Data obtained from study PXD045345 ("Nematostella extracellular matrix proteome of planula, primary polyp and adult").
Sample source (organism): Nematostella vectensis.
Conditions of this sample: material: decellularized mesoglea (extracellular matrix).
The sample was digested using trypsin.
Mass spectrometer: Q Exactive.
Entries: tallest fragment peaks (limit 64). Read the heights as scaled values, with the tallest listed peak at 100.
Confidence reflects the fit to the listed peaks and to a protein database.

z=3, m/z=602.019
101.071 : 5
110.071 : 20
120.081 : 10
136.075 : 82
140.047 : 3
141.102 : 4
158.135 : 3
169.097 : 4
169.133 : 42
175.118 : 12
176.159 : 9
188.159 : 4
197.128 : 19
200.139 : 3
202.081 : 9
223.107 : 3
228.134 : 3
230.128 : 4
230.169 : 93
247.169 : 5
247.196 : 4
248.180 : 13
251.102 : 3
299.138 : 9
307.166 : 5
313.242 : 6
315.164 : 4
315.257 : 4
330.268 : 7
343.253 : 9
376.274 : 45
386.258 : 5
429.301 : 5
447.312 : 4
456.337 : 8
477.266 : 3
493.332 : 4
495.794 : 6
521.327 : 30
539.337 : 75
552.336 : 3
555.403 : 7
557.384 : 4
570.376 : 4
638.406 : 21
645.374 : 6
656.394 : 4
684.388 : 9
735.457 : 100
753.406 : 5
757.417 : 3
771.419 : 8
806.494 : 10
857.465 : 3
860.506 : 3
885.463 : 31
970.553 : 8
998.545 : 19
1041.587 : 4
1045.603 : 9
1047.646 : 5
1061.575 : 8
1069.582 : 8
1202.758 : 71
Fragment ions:
  136.075 imm(Y)
  141.102 int. AP-CO
  169.097 int. AP
  169.133 int. PV-CO
  197.128 int. PV
  200.139 int. NL-CO
  202.081 int. SN
  223.107 int. YS-CO
  228.134 int. NL
  230.169 whole tag
  251.102 int. YS
  315.164 int. SNL
  330.268 a1
  376.274 y1
  493.332 a2
  521.327 b2
  539.337 y2
  638.406 y3
  656.394 a3
  684.388 b3
  735.457 y4
  753.406 b4-H2O
  771.419 b4
  806.494 y5
  857.465 a5
  885.463 b5
  970.553 a6
  998.545 b6
  1041.587 a7
  1069.582 b7
ID: K[+229.1629]YYSNLAPVYK[+229.1629]
Certainty: 95%
PTMs: a TMT 6/10/11-plex tag on K1 and a TMT 6/10/11-plex tag on K11
Bond coverage: 9 of 10
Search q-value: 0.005
Organism: Nematostella vectensis